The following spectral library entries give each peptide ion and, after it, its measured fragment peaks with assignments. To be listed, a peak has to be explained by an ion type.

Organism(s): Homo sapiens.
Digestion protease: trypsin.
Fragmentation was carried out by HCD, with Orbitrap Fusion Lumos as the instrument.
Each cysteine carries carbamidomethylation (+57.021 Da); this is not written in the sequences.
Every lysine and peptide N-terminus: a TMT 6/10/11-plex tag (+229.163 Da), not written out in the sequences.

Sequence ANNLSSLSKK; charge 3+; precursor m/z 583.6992
<pre>
230.17 | 100 [intact tag]
578.02 | 36 [precursor-NH3³⁺]
301.21 | 32 [b1]
376.28 | 31 [y1]
724.94 | 17 [y9²⁺]
273.21 | 14 [a1]
529.29 | 14 [b3]
1107.71 | 13 [y6]
577.70 | 13 [precursor-H2O³⁺]
415.25 | 8 [b2]
410.79 | 8 [y3²⁺]
687.41 | 8 [b9²⁺]
554.36 | 8 [y6²⁺]
642.38 | 8 [b4]
1020.68 | 7 [y5]
816.44 | 7 [b6]
</pre>
Confidence: confident, 99%

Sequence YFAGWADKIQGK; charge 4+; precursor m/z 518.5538
<pre>
668.36 | 100 [b4]
159.09 | 76 [Imm-W]
230.17 | 70 [intact tag]
433.30 | 66 [y2]
561.36 | 47 [y3]
609.38 | 45 [y7²⁺]
544.33 | 43 [y3-NH3]
573.87 | 42 [y6²⁺]
699.38 | 36 [b8²⁺]
611.34 | 31 [b3]
540.30 | 29 [b2]
516.35 | 26 [y5²⁺]
376.28 | 20 [y1]
393.23 | 20 [b1]
473.29 | 18 [int. DK]
120.08 | 16 [Imm-F]
854.44 | 15 [b5]
826.44 | 12 [a5]
674.44 | 11 [y4]
1040.50 | 9 [b7]
244.11 | 7 [int. GW]
522.30 | 7 [b2-H2O]
136.08 | 6 [Imm-Y]
565.35 | 6 [y6-NH3²⁺]
600.87 | 6 [y7-NH3²⁺]
543.34 | 5 [y3-H2O]
272.67 | 5 [y3-NH3²⁺]
702.42 | 5 [y8²⁺]
755.93 | 5 [b9²⁺]
586.37 | 5 [int. DKI]
583.34 | 4 [a3]
365.24 | 4 [a1]
657.41 | 4 [y4-NH3]
512.31 | 4 [a2]
216.11 | 4 [int. GW-CO]
</pre>
Confidence: confident, 99%

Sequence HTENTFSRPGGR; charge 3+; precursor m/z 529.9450
<pre>
230.17 | 100 [intact tag]
386.21 | 62 [y4]
612.32 | 46 [y6-NH3]
611.80 | 30 [y11²⁺ iso1]
175.12 | 27 [y1]
356.19 | 23 [b4²⁺]
367.23 | 22 [b1]
611.30 | 22 [y11²⁺]
496.76 | 20 [y9²⁺ iso1]
397.70 | 18 [b5-H2O²⁺]
597.32 | 18 [b3]
759.39 | 17 [y7-NH3]
110.07 | 17 [Imm-H]
496.26 | 17 [y9²⁺]
369.19 | 16 [y4-NH3]
120.08 | 16 [Imm-F]
711.36 | 15 [b4]
299.16 | 11 [b3²⁺]
468.28 | 11 [b2]
406.71 | 10 [b5²⁺]
569.32 | 9 [a3]
339.24 | 9 [a1]
</pre>
Confidence: confident, 99%